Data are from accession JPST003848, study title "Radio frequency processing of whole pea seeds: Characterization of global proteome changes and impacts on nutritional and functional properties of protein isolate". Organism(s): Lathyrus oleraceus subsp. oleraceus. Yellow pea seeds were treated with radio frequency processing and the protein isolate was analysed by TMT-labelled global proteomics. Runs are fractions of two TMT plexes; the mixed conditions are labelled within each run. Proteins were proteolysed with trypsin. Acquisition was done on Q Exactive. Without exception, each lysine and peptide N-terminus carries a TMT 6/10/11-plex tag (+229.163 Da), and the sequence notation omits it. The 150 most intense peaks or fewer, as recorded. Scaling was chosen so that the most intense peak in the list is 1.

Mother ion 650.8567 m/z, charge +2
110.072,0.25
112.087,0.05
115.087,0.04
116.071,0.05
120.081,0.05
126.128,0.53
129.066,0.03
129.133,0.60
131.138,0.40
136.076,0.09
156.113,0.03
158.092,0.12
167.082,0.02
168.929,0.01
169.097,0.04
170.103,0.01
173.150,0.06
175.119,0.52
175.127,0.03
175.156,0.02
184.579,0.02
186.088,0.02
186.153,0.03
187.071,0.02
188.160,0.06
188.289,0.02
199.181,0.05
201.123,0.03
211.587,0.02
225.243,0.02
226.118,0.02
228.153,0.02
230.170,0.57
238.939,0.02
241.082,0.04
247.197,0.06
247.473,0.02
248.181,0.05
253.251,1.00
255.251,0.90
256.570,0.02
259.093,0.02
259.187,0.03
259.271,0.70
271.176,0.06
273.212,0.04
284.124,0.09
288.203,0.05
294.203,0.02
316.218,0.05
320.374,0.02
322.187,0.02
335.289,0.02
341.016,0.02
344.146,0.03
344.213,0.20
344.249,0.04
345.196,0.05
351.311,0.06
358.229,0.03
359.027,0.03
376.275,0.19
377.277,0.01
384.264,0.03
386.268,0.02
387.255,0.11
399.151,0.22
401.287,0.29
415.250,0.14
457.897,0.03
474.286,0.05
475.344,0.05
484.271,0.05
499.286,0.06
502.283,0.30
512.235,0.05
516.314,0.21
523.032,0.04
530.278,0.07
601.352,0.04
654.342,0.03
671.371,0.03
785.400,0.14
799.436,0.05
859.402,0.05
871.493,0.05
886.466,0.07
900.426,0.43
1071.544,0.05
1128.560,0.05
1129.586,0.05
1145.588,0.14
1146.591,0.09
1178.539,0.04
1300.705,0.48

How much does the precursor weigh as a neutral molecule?
The value is 1299.699 Da, the product of (m/z − 1.00728) and 2.

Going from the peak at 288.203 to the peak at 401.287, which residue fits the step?
Subtraction gives 113.084, which matches the residue mass of leucine or isoleucine (L/I) (113.084).

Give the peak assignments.
112.09 -> immonium R-NH3, 126.13 -> reporter, 129.13 -> reporter, 131.14 -> reporter, 158.09 -> y1-NH3, 175.12 -> y1, 230.17 -> whole tag, 271.18 -> y2-NH3, 284.12 -> int PAD, 288.20 -> y2, 316.22 -> a1, 344.15 -> int DDI, 344.21 -> b1, 384.26 -> y3-NH3, 387.26 -> a2, 399.15 -> int PADD, 401.29 -> y3, 415.25 -> b2, 474.29 -> a3, 484.27 -> b3-H2O, 499.29 -> y4-NH3, 502.28 -> b3, 512.24 -> int PADDI, 516.31 -> y4, 785.40 -> b6, 799.44 -> y7, 886.47 -> y8, 900.43 -> b7, 1300.71 -> prec

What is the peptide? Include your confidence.
NASPADDILR
Probability: 0.99

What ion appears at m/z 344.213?
You are looking at b1 at m/z 344.213, which corresponds to the first residue (N), charge 1+.

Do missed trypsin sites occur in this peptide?
No site was missed.

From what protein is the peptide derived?
Coatomer subunit alpha (KIW84_064712, A0A9D4WCI4, Pisum sativum), residues 171 to 180.